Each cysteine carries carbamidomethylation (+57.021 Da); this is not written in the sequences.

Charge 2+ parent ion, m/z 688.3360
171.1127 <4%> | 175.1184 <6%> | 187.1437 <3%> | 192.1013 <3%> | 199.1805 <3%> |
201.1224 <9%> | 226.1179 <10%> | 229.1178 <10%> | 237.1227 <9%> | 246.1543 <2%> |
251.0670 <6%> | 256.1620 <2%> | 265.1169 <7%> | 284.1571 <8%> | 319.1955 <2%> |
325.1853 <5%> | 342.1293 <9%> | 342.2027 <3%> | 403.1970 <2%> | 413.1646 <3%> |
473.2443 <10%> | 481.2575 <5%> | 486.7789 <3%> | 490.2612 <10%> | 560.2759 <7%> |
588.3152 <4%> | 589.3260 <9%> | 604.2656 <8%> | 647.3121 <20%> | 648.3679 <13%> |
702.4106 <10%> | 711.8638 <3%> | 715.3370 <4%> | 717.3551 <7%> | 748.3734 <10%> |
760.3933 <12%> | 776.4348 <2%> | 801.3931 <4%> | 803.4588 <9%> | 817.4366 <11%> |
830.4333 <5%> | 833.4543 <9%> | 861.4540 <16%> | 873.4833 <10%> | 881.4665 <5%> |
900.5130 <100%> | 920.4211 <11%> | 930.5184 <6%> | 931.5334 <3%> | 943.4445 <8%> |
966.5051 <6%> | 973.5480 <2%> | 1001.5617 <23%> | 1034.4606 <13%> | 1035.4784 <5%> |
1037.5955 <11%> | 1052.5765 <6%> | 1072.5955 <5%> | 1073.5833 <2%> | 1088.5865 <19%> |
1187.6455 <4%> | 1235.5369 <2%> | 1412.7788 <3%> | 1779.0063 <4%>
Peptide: DLLNCLSSPSNR
Match confidence: very strong
Calculated monoisotopic mass: 1374.6562 Da; Mass error: +0.9 ppm; Explained intensity: 18%; Source protein: Podocin (NPHS2, Q9NP85); Location: 345-356; Species: Homo sapiens; Peptide ends: one end was not made by the enzyme; Residues whose order the peaks leave open: D1-L2, P9-N11
Annotated peaks:
175.1184	y1
473.2443	y4
560.2759	y5
647.3121	y6
760.3933	y7
920.4211	y8
1034.4606	y9
229.1178	b2
342.2027	b3
201.1224	a2

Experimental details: Biological source: Homo sapiens. Sample details: material: kidney glomeruli (laser-microdissected, FFPE biopsy); clinical group: membranous nephropathy. Enzyme used for proteolysis: trypsin. Spectrometer: Q Exactive.